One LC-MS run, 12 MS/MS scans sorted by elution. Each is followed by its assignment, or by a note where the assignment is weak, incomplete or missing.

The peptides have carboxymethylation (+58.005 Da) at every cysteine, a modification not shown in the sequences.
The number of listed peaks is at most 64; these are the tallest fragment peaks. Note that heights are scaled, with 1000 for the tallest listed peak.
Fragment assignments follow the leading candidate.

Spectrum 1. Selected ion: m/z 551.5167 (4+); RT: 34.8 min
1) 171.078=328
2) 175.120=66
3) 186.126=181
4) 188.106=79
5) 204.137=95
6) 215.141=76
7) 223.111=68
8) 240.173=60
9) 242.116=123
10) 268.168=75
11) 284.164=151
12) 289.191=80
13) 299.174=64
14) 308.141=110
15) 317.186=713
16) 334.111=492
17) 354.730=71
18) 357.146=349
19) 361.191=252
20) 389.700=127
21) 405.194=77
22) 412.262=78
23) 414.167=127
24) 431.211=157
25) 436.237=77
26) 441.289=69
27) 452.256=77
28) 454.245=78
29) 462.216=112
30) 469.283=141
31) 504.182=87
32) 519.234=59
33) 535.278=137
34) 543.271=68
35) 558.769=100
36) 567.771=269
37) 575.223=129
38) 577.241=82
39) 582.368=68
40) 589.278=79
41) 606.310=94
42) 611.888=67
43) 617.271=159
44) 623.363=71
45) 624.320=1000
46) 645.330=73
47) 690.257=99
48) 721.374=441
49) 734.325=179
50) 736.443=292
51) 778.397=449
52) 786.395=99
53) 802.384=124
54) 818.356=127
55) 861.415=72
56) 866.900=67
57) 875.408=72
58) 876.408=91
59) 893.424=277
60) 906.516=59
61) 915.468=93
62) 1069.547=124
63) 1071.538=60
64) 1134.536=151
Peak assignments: 204.137 [y_2 +GK] | 317.186 [y_3 +P[+15.9949]] | 454.245 [y_4 +H] | 624.320 [y_6 +P[+15.9949]G] | 721.374 [y_7 +P] | 361.191 [y_7^2+] | 778.397 [y_8 +G] | 389.700 [y_8^2+] | 893.424 [y_9 +D] | 1134.536 [y_12 +P[+15.9949]GA] | 567.771 [y_12^2+] | 171.078 [b_2 +GP[+15.9949]] | 284.164 [b_3 +L] | 469.283 [b_5 +GK] | 1069.547 [b_11] | 535.278 [b_11^2+] | 186.126 [y_2-H2O] | 299.174 [y_3-H2O] | 436.237 [y_4-H2O] | 558.769 [y_12-H2O^2+] | 452.256 [b_5-NH3] | 866.900 [b_19-NH3^2+] | 441.289 [a_5] | 242.116 [int P[+15.9949]GA] | 308.141 [int P[+15.9949]GH] | 357.146 [int P[+15.9949]GAD] | 405.194 [int PP[+15.9949]GH] | 412.262 [int P[+15.9949]LGK] | 414.167 [int P[+15.9949]GADG]
Potential peptides:
  GP[+15.9949]LGKP[+15.9949]GLP[+15.9949]GM[+15.9949]P[+15.9949]GADGPP[+15.9949]GHP[+15.9949]GK [tentative, 55%]
Observed mass: 2202.038 Da

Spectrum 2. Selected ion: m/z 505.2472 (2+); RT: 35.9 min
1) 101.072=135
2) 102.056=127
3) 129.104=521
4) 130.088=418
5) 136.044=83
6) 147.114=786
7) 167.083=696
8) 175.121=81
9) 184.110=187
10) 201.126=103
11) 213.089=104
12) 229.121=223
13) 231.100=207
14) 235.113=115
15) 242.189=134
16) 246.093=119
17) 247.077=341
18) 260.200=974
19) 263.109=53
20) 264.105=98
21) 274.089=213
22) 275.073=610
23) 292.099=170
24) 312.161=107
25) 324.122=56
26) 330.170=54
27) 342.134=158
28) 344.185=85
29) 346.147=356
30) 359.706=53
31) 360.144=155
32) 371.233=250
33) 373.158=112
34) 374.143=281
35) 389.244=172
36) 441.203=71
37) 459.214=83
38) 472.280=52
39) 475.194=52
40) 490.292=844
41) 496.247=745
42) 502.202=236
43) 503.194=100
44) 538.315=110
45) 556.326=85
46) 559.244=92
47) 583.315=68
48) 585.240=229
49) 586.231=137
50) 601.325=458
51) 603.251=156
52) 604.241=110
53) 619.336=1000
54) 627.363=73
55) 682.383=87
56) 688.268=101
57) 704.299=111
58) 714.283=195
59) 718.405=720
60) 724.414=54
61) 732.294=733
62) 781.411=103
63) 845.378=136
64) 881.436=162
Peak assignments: 147.114 [y_1 +K] | 260.200 [y_2 +L] | 389.244 [y_3 +E] | 490.292 [y_4 +T] | 619.336 [y_5 +E] | 718.405 [y_6 +V] | 359.706 [y_6^2+] | 881.436 [y_7 +M[+31.9898]] | 292.099 [b_2 +QM[+31.9898]] | 129.104 [y_1-H2O] | 130.088 [y_1-NH3] | 242.189 [y_2-H2O] | 371.233 [y_3-H2O] | 472.280 [y_4-H2O] | 601.325 [y_5-H2O] | 274.089 [b_2-H2O] | 275.073 [b_2-NH3] | 373.158 [b_3-H2O] | 374.143 [b_3-NH3] | 502.202 [b_4-H2O] | 603.251 [b_5-H2O] | 604.241 [b_5-NH3] | 732.294 [b_6-H2O] | 845.378 [b_7-H2O] | 101.072 [a_1] | 264.105 [a_2] | 496.247 [parent-H2O^2+] | 201.126 [int VE-CO] | 213.089 [int ET-H2O] | 229.121 [int VE] | 231.100 [int ET] | 235.113 [int M[+31.9898]V-CO] | 263.109 [int M[+31.9898]V] | 312.161 [int VET-H2O] | 330.170 [int VET] | 342.134 [int ETE-H2O] | 344.185 [int TEL] | 360.144 [int ETE] | 459.214 [int VETE] | 102.056 [imm(E)]
Potential peptides:
  QM[+31.9898]VETELK [good, 90%]
Theoretical neutral mass: 1008.4798 Da | Observed mass: 1008.480 Da

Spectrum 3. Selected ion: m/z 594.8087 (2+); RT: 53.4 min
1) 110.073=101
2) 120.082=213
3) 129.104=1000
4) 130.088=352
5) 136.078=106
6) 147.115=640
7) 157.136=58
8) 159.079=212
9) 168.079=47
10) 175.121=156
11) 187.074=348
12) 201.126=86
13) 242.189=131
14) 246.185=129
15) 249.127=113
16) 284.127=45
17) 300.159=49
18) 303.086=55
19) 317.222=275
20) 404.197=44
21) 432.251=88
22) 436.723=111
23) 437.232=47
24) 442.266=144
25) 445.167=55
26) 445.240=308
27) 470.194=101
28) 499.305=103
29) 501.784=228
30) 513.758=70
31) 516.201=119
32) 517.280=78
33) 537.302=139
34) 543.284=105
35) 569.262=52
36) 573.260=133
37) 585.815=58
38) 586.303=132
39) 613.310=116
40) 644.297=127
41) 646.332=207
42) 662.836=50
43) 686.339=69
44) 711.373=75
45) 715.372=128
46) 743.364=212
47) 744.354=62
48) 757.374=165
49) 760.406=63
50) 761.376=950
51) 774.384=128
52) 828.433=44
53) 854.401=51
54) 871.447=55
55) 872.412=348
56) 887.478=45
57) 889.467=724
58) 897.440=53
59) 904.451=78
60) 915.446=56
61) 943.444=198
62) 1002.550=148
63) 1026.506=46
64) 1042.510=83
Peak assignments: 147.115 [y_1 +K] | 246.185 [y_2 +V] | 317.222 [y_3 +A] | 432.251 [y_4 +D] | 761.376 [y_7 +DS[+27.9949]V] | 889.467 [y_8 +K] | 445.240 [y_8^2+] | 1002.550 [y_9 +L] | 501.784 [y_9^2+] | 537.302 [y_10^2+ +A] | 187.074 [b_2 +DA] | 300.159 [b_3 +L] | 543.284 [b_5 +KD] | 757.374 [b_7 +S[+27.9949]V] | 872.412 [b_8 +D] | 943.444 [b_9 +A] | 1042.510 [b_10 +V] | 129.104 [y_1-H2O] | 130.088 [y_1-NH3] | 743.364 [y_7-H2O] | 744.354 [y_7-NH3] | 436.723 [y_8-NH3^2+] | 854.401 [b_8-H2O] | 159.079 [a_2] | 915.446 [a_9] | 585.815 [parent-H2O^2+] | 586.303 [parent-NH3^2+] | 242.189 [int LK]
Potential peptides:
  DALKDS[+27.9949]VDAVK [good, 85%]
Theoretical neutral mass: 1187.6034 Da | Observed mass: 1187.603 Da

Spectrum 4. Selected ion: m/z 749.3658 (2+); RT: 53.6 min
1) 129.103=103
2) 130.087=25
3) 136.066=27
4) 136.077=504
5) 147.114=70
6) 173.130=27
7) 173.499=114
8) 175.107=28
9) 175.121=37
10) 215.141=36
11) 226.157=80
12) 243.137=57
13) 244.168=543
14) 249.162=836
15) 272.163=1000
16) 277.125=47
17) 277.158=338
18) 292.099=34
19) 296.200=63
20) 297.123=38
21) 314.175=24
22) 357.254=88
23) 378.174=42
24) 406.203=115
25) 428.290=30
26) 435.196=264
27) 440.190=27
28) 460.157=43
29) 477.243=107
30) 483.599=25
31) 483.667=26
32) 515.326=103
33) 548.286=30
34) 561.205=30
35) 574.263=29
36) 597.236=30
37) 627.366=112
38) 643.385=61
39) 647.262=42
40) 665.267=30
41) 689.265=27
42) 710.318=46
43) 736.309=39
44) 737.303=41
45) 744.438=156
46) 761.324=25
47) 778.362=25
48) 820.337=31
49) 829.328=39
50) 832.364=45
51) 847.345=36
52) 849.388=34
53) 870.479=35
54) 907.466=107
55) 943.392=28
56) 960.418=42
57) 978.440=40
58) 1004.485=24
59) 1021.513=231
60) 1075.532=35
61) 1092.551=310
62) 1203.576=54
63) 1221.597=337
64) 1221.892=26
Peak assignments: 147.114 [y_1 +K] | 244.168 [y_2 +P] | 357.254 [y_3 +L] | 428.290 [y_4 +A] | 515.326 [y_5 +S] | 643.385 [y_6 +Q] | 744.438 [y_7 +T] | 907.466 [y_8 +M[+31.9898]] | 1021.513 [y_9 +N] | 1092.551 [y_10 +A] | 1221.597 [y_11 +E] | 277.158 [b_2 +YL] | 406.203 [b_3 +E] | 477.243 [b_4 +A] | 129.103 [y_1-H2O] | 130.087 [y_1-NH3] | 226.157 [y_2-H2O] | 1004.485 [y_9-NH3] | 1075.532 [y_10-NH3] | 1203.576 [y_11-H2O] | 574.263 [b_5-NH3] | 736.309 [b_6-H2O] | 249.162 [a_2] | 215.141 [int LE-CO] | 243.137 [int LE] | 272.163 [int SAL] | 314.175 [int LEA] | 136.077 [imm(Y)]
Potential peptides:
  YLEANM[+31.9898]TQSALPK [good, 90%]
Theoretical neutral mass: 1496.7181 Da | Observed mass: 1496.717 Da

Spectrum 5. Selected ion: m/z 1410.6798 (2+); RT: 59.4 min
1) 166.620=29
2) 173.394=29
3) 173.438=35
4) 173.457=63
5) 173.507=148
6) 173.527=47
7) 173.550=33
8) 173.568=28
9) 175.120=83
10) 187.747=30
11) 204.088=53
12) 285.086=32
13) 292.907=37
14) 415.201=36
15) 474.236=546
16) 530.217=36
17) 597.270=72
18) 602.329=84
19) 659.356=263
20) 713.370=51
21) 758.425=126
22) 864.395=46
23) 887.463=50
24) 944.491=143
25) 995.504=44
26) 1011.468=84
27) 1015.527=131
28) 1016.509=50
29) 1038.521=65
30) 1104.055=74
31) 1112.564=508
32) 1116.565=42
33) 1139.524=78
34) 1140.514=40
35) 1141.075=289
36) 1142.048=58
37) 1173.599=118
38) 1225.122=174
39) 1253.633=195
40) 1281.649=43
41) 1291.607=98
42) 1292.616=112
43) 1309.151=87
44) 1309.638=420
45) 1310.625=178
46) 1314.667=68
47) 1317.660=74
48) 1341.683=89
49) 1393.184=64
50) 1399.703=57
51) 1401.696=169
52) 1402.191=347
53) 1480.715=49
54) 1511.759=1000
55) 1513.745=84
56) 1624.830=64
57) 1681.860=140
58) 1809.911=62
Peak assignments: 175.120 [y_1 +R] | 474.236 [y_4 +P[+15.9949]GE] | 602.329 [y_5 +K] | 659.356 [y_6 +G] | 758.425 [y_7 +V] | 887.463 [y_8 +E] | 944.491 [y_9 +G] | 1015.527 [y_10 +A] | 1116.565 [y_11 +T] | 1173.599 [y_12 +G] | 1341.683 [y_14 +PA] | 1511.759 [y_16 +P[+15.9949]G] | 1624.830 [y_17 +L] | 1681.860 [y_18 +G] | 1809.911 [y_19 +Q] | 1112.564 [y_23^2+] | 1141.075 [y_24^2+ +G] | 1225.122 [y_26^2+ +PA] | 1253.633 [y_27^2+ +G] | 1317.660 [y_28^2+ +Q] | 597.270 [b_7] | 864.395 [b_10 +PP[+15.9949]G] | 1011.468 [b_11 +F] | 1139.524 [b_12 +Q] | 1309.638 [b_14 +GL] | 1104.055 [y_23-NH3^2+] | 1309.151 [y_28-NH3^2+] | 1291.607 [b_14-H2O] | 1292.616 [b_14-NH3] | 1401.696 [parent-H2O^2+] | 1402.191 [parent-NH3^2+] | 415.201 [int PP[+15.9949]GF]
Potential peptides:
  GEQGPAGPP[+15.9949]GFQGLP[+15.9949]GPAGTAGEVGKP[+15.9949]GER [fair, 70%]
Observed mass: 2819.345 Da

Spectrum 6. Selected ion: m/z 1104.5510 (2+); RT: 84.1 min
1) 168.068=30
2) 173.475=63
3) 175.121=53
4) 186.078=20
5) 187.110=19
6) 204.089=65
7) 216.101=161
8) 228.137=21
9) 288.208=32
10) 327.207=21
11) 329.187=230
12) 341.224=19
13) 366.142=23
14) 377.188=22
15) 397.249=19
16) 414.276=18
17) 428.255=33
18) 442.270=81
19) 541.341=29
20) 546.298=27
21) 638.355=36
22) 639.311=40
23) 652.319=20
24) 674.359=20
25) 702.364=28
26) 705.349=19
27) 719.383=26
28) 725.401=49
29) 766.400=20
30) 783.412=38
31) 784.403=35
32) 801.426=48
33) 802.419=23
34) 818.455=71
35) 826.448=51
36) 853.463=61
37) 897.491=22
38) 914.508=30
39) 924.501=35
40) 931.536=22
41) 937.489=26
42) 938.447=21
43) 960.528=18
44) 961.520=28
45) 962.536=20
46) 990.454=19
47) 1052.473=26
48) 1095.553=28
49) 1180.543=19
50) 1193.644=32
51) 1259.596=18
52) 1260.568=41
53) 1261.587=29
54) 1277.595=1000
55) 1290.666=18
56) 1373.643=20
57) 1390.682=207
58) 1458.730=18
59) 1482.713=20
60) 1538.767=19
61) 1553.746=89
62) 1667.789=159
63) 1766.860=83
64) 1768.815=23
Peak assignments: 175.121 [y_1 +R] | 288.208 [y_2 +L] | 546.298 [y_4 +EE] | 674.359 [y_5 +Q] | 1052.473 [y_8 +NM[+31.9898]T] | 1180.543 [y_9 +Q] | 1277.595 [y_10 +P] | 1390.682 [y_11 +L] | 1553.746 [y_12 +Y] | 1667.789 [y_13 +N] | 1766.860 [y_14 +V] | 216.101 [b_2 +TN] | 329.187 [b_3 +L] | 442.270 [b_4 +I] | 541.341 [b_5 +V] | 818.455 [b_7 +NY] | 931.536 [b_8 +L] | 1259.596 [y_10-H2O] | 1260.568 [y_10-NH3] | 1373.643 [y_11-NH3] | 638.355 [b_6-NH3] | 801.426 [b_7-NH3] | 914.508 [b_8-NH3] | 414.276 [a_4] | 1095.553 [parent-H2O^2+] | 228.137 [int NL] | 327.207 [int IVN] | 341.224 [int NLI] | 377.188 [int VNY]
Potential peptides:
  TNLIVNYLPQNM[+31.9898]TQEELR [good, 90%]
Theoretical neutral mass: 2207.0892 Da | Species: Sus scrofa | Observed mass: 2207.087 Da

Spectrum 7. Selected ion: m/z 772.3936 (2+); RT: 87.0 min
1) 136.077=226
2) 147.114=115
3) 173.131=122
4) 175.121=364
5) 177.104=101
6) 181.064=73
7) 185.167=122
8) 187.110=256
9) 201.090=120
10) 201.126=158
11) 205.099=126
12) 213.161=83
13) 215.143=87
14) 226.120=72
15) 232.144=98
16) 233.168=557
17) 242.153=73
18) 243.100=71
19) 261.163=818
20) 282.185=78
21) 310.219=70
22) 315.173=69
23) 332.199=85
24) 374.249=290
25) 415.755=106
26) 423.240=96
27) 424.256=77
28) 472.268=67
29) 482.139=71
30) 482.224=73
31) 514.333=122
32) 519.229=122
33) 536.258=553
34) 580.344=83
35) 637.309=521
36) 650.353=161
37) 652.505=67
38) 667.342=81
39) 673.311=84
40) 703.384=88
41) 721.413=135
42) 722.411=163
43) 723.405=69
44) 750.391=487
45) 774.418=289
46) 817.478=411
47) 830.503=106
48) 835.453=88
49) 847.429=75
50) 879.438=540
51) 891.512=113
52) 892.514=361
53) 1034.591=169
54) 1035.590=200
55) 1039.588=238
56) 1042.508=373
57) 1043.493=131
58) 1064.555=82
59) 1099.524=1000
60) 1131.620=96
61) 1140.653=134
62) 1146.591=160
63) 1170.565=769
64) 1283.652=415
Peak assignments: 175.121 [y_1 +R] | 536.258 [y_4 +PTM[+31.9898]] | 637.309 [y_5 +T] | 750.391 [y_6 +L] | 879.438 [y_7 +E] | 1042.508 [y_8 +Y] | 1099.524 [y_9 +G] | 1170.565 [y_10 +A] | 1283.652 [y_11 +L] | 261.163 [b_2 +LF] | 374.249 [b_3 +L] | 519.229 [y_4-NH3] | 233.168 [a_2] | 215.143 [int LT] | 242.153 [int LAG] | 332.199 [int FLA] | 136.077 [imm(Y)]
Potential peptides:
  LFLAGYELTPTM[+31.9898]R [good, 85%]
Theoretical neutral mass: 1542.7752 Da | Observed mass: 1542.773 Da

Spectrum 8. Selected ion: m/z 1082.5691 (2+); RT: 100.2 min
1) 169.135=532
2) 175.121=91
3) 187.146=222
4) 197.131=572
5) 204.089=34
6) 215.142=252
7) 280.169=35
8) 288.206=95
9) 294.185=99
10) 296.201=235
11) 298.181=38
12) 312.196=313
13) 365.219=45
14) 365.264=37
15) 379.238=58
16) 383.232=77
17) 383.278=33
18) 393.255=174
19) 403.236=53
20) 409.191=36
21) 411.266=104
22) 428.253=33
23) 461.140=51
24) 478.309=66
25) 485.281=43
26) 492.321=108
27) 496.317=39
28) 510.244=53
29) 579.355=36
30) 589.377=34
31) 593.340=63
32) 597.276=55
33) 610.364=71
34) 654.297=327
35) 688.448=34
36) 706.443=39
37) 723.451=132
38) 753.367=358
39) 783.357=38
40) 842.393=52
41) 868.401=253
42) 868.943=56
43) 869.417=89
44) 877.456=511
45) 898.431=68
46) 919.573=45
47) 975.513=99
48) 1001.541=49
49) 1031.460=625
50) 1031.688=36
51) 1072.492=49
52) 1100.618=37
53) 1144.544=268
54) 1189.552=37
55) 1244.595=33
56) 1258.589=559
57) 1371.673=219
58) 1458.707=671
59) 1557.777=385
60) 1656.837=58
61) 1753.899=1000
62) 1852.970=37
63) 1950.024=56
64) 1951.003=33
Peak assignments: 175.121 [y_1 +R] | 409.191 [y_3 +AM[+31.9898]] | 510.244 [y_4 +T] | 597.276 [y_5 +S] | 654.297 [y_6 +G] | 753.367 [y_7 +V] | 868.401 [y_8 +D] | 1031.460 [y_9 +Y] | 1144.544 [y_10 +I] | 1258.589 [y_11 +N] | 1371.673 [y_12 +L] | 1458.707 [y_13 +S] | 1557.777 [y_14 +V] | 1656.837 [y_15 +V] | 1753.899 [y_16 +P] | 877.456 [y_16^2+] | 1852.970 [y_17 +V] | 1950.024 [y_18 +P] | 975.513 [y_18^2+] | 215.142 [b_2 +TL] | 312.196 [b_3 +P] | 411.266 [b_4 +V] | 868.943 [y_16-NH3^2+] | 197.131 [b_2-H2O] | 294.185 [b_3-H2O] | 393.255 [b_4-H2O] | 589.377 [b_6-H2O] | 688.448 [b_7-H2O] | 187.146 [a_2] | 296.201 [int VPV] | 383.232 [int PVVS] | 428.253 [int SLNI] | 492.321 [int PVPVV] | 496.317 [int PVVSL] | 579.355 [int PVPVVS] | 610.364 [int PVVSLN]
Potential peptides:
  TLPVPVVSLNIYDVGSTAM[+31.9898]R [good, 90%]
Theoretical neutral mass: 2163.1246 Da | Observed mass: 2163.124 Da

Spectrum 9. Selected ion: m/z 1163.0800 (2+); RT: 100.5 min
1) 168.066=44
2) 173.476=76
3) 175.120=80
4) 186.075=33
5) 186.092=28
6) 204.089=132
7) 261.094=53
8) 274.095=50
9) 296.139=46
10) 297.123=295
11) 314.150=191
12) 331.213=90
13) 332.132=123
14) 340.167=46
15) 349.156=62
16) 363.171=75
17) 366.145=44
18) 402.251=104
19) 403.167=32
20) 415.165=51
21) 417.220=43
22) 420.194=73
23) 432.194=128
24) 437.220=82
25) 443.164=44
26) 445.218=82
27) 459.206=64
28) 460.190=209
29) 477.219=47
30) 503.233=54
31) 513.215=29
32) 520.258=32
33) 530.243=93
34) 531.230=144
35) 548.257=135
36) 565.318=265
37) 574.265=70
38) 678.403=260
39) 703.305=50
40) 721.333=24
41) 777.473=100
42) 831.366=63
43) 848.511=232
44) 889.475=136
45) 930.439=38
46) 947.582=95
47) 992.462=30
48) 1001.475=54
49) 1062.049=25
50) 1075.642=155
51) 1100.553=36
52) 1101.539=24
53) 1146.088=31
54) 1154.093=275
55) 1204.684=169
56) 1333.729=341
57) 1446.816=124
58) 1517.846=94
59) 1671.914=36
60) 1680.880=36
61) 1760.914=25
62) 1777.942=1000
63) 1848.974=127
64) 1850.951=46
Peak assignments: 175.120 [y_1 +R] | 331.213 [y_3 +GV] | 402.251 [y_4 +A] | 565.318 [y_5 +Y] | 678.403 [y_6 +I] | 777.473 [y_7 +V] | 848.511 [y_8 +A] | 947.582 [y_9 +V] | 1075.642 [y_10 +Q] | 1204.684 [y_11 +E] | 1333.729 [y_12 +E] | 1446.816 [y_13 +I] | 1517.846 [y_14 +A] | 1680.880 [y_15 +M[+31.9898]] | 1777.942 [y_16 +P] | 889.475 [y_16^2+] | 1848.974 [y_17 +A] | 186.092 [b_2 +QG] | 314.150 [b_3 +Q] | 477.219 [b_4 +Y] | 548.257 [b_5 +A] | 992.462 [b_9] | 1760.914 [y_16-NH3] | 1062.049 [y_19-NH3^2+] | 296.139 [b_3-H2O] | 297.123 [b_3-NH3] | 459.206 [b_4-H2O] | 460.190 [b_4-NH3] | 530.243 [b_5-H2O] | 531.230 [b_5-NH3] | 520.258 [a_5] | 1154.093 [parent-H2O^2+] | 261.094 [int PM[+31.9898]] | 332.132 [int APM[+31.9898]] | 349.156 [int GQY] | 363.171 [int QYA] | 403.167 [int APM[+31.9898]A] | 420.194 [int GQYA] | 445.218 [int PM[+31.9898]AI] | 574.265 [int PM[+31.9898]AIE] | 703.305 [int PM[+31.9898]AIEE]
Potential peptides:
  QGQYAPM[+31.9898]AIEEQVAVIYAGVR [good, 90%]
Theoretical neutral mass: 2324.1471 Da | Observed mass: 2324.145 Da

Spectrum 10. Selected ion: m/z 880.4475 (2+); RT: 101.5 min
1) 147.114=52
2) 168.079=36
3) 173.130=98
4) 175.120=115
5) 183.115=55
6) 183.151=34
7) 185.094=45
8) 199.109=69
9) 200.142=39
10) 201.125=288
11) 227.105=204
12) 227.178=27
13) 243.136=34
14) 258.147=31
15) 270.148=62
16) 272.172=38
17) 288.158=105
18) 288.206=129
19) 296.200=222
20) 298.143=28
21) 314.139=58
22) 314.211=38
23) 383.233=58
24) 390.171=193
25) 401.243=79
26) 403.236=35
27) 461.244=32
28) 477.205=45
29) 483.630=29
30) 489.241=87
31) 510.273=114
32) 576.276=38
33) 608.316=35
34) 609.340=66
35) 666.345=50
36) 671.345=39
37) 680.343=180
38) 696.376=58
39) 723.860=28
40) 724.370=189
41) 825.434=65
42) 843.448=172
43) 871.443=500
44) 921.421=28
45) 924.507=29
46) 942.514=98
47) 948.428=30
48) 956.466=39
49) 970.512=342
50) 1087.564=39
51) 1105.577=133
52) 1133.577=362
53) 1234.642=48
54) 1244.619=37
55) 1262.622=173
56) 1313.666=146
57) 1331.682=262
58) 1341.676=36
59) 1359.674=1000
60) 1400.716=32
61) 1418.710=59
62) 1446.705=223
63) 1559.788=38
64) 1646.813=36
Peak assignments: 175.120 [y_1 +R] | 510.273 [y_4 +STF] | 609.340 [y_5 +V] | 724.370 [y_6 +S[+27.9949]] | 871.443 [y_7 +F] | 970.512 [y_8 +V] | 1133.577 [y_9 +Y] | 1262.622 [y_10 +E] | 1359.674 [y_11 +P] | 680.343 [y_11^2+] | 1446.705 [y_12 +S] | 723.860 [y_12^2+] | 1559.788 [y_13 +L] | 1646.813 [y_14 +S] | 201.125 [b_2 +IS] | 314.211 [b_3 +L] | 401.243 [b_4 +S] | 1244.619 [y_10-H2O] | 1341.676 [y_11-H2O] | 183.115 [b_2-H2O] | 296.200 [b_3-H2O] | 383.233 [b_4-H2O] | 173.130 [a_2] | 185.094 [int SP] | 199.109 [int PE-CO] | 227.105 [int PE] | 270.148 [int SLS-H2O] | 288.158 [int SLS] | 314.139 [int SPE] | 390.171 [int PEY] | 461.244 [int VFS[+27.9949]V] | 477.205 [int SPEY] | 489.241 [int PEYV]
Potential peptides:
  ISLSPEYVFS[+27.9949]VSTFR [fair, 75%]
Observed mass: 1758.880 Da

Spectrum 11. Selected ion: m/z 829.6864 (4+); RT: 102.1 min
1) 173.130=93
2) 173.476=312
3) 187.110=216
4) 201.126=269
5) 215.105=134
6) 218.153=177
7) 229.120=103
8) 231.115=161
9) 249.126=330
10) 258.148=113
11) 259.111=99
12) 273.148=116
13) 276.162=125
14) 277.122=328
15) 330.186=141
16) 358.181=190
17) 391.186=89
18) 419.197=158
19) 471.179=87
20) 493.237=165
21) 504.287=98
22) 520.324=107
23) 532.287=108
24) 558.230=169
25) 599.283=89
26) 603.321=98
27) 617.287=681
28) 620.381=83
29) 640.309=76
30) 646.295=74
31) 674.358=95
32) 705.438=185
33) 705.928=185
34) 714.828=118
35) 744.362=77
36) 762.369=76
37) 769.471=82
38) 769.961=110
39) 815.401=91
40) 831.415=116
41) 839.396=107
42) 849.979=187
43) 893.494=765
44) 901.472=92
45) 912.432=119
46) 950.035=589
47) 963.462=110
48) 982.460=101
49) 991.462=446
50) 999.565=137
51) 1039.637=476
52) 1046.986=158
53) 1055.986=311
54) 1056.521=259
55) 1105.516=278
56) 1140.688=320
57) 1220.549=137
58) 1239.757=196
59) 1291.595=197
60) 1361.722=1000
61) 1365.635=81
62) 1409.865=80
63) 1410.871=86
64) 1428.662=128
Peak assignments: 1039.637 [y_10] | 520.324 [y_10^2+] | 1140.688 [y_11 +T] | 1239.757 [y_12 +V] | 620.381 [y_12^2+] | 1409.865 [y_14 +GL] | 705.438 [y_14^2+] | 769.471 [y_15^2+ +Q] | 849.979 [y_16^2+ +C] | 893.494 [y_17^2+ +S] | 950.035 [y_18^2+ +I] | 999.565 [y_19^2+ +V] | 215.105 [b_2 +DV] | 419.197 [b_4 +FG] | 532.287 [b_5 +L] | 603.321 [b_6 +A] | 674.358 [b_7 +A] | 963.462 [b_10 +SSD] | 187.110 [a_2] | 504.287 [a_5] | 258.148 [int GIS] | 1410.871 [y_14 13C]
Potential peptides:
  DVFGLAASSDQLNVISCQGLVTP[+15.9949]GRPGISLVK [speculative, 20%]
  DVFGLAASSDQLNVISCQGLVTPGRP[+15.9949]GISLVK [speculative, 20%]
Observed mass: 3314.716 Da

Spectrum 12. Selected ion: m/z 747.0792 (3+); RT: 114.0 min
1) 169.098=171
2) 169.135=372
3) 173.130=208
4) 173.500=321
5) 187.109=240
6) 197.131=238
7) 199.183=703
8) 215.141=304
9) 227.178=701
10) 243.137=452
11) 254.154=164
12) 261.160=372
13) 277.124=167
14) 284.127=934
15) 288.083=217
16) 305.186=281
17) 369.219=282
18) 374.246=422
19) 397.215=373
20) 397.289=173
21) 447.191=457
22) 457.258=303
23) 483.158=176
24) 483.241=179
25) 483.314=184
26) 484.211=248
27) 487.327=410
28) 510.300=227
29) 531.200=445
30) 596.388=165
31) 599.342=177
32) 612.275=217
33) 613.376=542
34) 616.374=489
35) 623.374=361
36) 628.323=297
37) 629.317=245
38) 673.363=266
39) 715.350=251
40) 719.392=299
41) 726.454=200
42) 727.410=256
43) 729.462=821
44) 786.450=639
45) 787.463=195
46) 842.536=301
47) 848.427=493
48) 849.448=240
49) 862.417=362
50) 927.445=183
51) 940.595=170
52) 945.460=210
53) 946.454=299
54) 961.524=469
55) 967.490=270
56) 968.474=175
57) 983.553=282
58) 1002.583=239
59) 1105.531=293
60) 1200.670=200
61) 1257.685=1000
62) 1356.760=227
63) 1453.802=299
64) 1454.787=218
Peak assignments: 261.160 [y_2 +NK] | 374.246 [y_3 +L] | 487.327 [y_4 +I] | 616.374 [y_5 +E] | 729.462 [y_6 +L] | 842.536 [y_7 +L] | 1200.670 [y_10 +N[+0.9840]DQ] | 1257.685 [y_11 +G] | 1356.760 [y_12 +V] | 1453.802 [y_13 +P] | 727.410 [y_13^2+] | 227.178 [b_2 +LL] | 673.363 [b_6] | 786.450 [b_7 +I] | 599.342 [y_5-NH3] | 199.183 [a_2] | 254.154 [int PVG] | 284.127 [int PAD] | 397.215 [int PADI] | 447.191 [int YPAD] | 484.211 [int PVGN[+0.9840]D] | 612.275 [int PVGN[+0.9840]DQ]
Potential peptides:
  LLYPADIPVGN[+0.9840]DQLLEILNK [good, 85%]
  LLYPADIPVGNDQ[+0.9840]LLEILNK [speculative, 15%]
Theoretical neutral mass: 2238.2148 Da | Observed mass: 2238.216 Da

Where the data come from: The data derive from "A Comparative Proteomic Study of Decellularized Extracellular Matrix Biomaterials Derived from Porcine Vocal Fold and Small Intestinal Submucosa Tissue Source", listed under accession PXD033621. Taxonomy: Sus scrofa. The sample: material: small intestinal submucosa; treatment: decellularized (commercial). Proteins were proteolysed with trypsin. Source instrument: Orbitrap Fusion.